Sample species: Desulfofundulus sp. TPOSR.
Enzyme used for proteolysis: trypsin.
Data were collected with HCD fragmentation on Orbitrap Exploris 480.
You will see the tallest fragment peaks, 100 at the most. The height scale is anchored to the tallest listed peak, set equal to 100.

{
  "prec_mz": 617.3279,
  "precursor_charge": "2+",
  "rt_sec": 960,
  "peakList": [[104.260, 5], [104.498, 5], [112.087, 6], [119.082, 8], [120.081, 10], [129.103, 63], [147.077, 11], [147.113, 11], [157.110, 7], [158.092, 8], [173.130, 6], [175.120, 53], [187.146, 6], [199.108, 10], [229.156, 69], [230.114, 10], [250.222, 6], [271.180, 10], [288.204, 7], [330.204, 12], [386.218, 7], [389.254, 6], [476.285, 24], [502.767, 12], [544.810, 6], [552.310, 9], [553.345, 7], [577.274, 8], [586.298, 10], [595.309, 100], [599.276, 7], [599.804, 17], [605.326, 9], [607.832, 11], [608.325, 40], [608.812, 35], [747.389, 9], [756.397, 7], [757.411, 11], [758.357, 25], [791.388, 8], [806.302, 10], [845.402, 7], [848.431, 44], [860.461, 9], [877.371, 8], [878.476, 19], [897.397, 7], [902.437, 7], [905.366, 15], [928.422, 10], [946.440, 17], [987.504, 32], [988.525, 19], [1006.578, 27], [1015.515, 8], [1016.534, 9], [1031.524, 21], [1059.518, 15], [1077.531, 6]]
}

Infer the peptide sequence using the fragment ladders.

Precursor m/z = 617.3279, charge = 2+, neutral mass = 1232.641 Da.

The y series is read from the C-terminus and starts from water plus a proton (19.018):
y1 175.120: +156.102 = R
y2 288.204: +113.084 = L/I
y3 389.254: +101.050 = T
y4 476.285: +87.031 = S
y5 605.326: +129.041 = E
y7 848.431: +243.105 = a gap that could be D + K, or D + Q, or E + N, or G + W
Subtracting the last y ion from MH+: 385.22 = unidentified residues

The b-ion series, read from the N-terminus, with a start of 1.007 (one proton):
b2 230.114: +229.107 = a gap that could be Q + T
b3 386.218: +156.104 = R
b? 758.357: +372.139 = perhaps W + W
b? 845.402: +87.045 = S
b? 946.440: +101.038 = T
b? 1059.518: +113.078 = L/I
Whole peptide (MH+, less water) minus the last b ion: 156.12 = R

These steps get as far as [229.107]R[243.105]ESTLR, leaving the gaps open. Each L may be isoleucine.

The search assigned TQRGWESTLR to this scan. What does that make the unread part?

229.107: TQ, 229.106 by calculation
243.105: GW, 243.101 by calculation
Whole peptide: calculated 1232.626 Da, measured 1232.641.

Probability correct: 0.90
Peak labels: 175.120 y1+; 848.431 y7+; 608.325 precursor-H2O++; 608.812 precursor-NH3++; 987.504 y8-NH3+; 758.357 b6+; 476.285 y4+; 1031.524 a9+; 946.440 b8+; 1059.518 b9+; 502.767 y8++; 928.422 b8-H2O+; 271.180 y2-NH3+; 230.114 b2+; 605.326 y5+; 158.092 y1-NH3+; 386.218 b3+; 157.110 y1-H2O+; 845.402 b7+; 288.204 y2+; 112.087 imm R-NH3; 389.254 y3+